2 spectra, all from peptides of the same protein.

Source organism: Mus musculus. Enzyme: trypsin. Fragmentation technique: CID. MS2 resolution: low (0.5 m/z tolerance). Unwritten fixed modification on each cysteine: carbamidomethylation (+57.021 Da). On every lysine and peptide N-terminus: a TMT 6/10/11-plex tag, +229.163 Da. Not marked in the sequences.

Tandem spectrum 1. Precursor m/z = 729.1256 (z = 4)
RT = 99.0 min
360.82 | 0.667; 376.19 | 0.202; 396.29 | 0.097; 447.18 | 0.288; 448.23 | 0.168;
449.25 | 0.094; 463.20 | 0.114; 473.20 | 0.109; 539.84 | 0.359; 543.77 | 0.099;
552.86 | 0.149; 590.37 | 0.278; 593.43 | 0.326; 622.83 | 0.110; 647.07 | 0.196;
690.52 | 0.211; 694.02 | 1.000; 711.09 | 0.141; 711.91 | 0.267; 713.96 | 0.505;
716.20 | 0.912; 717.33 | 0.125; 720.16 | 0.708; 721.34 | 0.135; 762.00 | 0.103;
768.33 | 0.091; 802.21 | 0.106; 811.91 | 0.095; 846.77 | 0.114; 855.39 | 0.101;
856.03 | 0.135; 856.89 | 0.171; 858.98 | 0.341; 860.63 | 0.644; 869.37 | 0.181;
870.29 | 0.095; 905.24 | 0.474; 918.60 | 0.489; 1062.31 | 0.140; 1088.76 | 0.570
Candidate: LFEAVDLSVDESSLTGETAPCSK
Posterior probability: 0.99
Peak annotations: 360.82 (y4²⁺); 376.19 (y1); 396.29 (y5²⁺); 463.20 (y2); 539.84 (y8²⁺); 590.37 (y9²⁺); 647.07 (y10²⁺); 690.52 (y11²⁺ or b4); 720.16 (y4); 721.34 (y4 13C); 768.33 (b12²⁺); 856.03 (y14²⁺); 858.98 (b14-H2O²⁺); 905.24 (y15²⁺); 918.60 (b15²⁺); 1062.31 (b18²⁺); 1088.76 (b19-H2O²⁺)

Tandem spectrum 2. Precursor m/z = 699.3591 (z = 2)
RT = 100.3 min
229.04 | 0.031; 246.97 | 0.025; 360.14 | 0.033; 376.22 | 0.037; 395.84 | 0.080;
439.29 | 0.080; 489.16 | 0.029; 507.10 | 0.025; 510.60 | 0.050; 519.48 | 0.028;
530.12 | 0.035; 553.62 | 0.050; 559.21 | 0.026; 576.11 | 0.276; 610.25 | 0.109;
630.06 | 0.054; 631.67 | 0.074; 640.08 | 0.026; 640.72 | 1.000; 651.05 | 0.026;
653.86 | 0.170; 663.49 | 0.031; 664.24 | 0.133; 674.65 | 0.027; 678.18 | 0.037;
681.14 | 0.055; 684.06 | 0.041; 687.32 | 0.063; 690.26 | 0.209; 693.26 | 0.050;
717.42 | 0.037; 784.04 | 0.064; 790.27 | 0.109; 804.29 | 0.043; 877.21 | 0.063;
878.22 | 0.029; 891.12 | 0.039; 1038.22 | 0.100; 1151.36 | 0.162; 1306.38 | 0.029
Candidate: NAGSASSSFLEV
Posterior probability: 0.99
Peak annotations: 229.04 (y2-H2O); 246.97 (y2); 360.14 (y3); 489.16 (y4-H2O); 507.10 (y4); 559.21 (b4); 576.11 (y5-H2O); 630.06 (b5); 681.14 (y6); 690.26 (precursor-H2O²⁺); 717.42 (b6); 804.29 (b7); 891.12 (b8); 1038.22 (b9); 1151.36 (b10)

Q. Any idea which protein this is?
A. Calcium-transporting ATPase type 2C member 1 (Atp2c1, Q80XR2).

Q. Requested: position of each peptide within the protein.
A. LFEAVDLSVDESSLTGETAPCSK (175-197), NAGSASSSFLEV (907-918).

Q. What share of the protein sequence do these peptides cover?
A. The protein has 918 residues and they cover 35 of them (4%).